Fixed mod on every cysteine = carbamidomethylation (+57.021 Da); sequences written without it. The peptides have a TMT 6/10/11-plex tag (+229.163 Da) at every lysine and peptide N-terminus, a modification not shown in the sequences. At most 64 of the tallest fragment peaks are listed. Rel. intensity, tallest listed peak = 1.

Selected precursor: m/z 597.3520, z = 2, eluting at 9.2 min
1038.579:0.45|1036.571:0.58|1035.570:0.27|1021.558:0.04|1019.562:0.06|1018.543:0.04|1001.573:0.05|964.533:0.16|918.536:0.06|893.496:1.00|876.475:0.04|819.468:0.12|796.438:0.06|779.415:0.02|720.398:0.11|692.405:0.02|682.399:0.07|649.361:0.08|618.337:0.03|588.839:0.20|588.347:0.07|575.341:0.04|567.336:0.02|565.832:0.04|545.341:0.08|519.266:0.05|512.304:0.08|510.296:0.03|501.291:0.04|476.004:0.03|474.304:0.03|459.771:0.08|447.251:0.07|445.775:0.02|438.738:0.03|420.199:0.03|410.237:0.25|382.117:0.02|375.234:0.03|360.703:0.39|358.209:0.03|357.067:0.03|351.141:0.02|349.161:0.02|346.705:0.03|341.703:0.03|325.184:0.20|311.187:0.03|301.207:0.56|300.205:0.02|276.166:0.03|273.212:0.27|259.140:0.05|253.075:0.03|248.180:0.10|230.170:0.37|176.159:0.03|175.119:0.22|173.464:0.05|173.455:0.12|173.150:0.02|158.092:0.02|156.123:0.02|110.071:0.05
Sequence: APNHAVVTR
Match probability: 99%
Alternatives: -
Modifications: only the fixed ones | Molecular formula: C49[13C]4H89N16[15N]O14 | Calculated monoisotopic mass: 1192.6879 Da | Error: +1.3 ppm | Bonds covered: 8 of 8 | Protein match: Serotransferrin (TF, P02787) | Taxon: Homo sapiens | Neutral mass: 1192.689 Da | Stretches of unproven order: none
Peak identities: [(175.119, "y1"), (276.166, "y2"), (375.234, "y3"), (474.304, "y4"), (545.341, "y5"), (682.399, "y6"), (341.703, "y6++"), (796.438, "y7"), (893.496, "y8"), (447.251, "y8++"), (301.207, "b1"), (512.304, "b3"), (649.361, "b4"), (325.184, "b4++"), (720.398, "b5"), (360.703, "b5++"), (819.468, "b6"), (410.237, "b6++"), (918.536, "b7"), (459.771, "b7++"), (510.296, "b8++"), (158.092, "y1-NH3"), (259.140, "y2-NH3"), (358.209, "y3-NH3"), (779.415, "y7-NH3"), (876.475, "y8-NH3"), (438.738, "y8-NH3++"), (1001.573, "b8-H2O"), (501.291, "b8-H2O++"), (273.212, "a1"), (692.405, "a5"), (588.347, "precursor-H2O++"), (588.839, "precursor-NH3++"), (349.161, "int(PNH)"), (420.199, "int(PNHA)"), (519.266, "int(PNHAV)"), (618.337, "int(PNHAVV)"), (110.071, "imm H"), (230.170, "intact tag")]

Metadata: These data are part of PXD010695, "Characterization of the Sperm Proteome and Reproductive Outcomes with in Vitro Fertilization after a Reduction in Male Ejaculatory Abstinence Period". organism=Homo sapiens. Sample details: material: sperm from semen; clinical group: normal. Digestion: trypsin. Spectra were acquired by HCD fragmentation; the instrument was Orbitrap Fusion.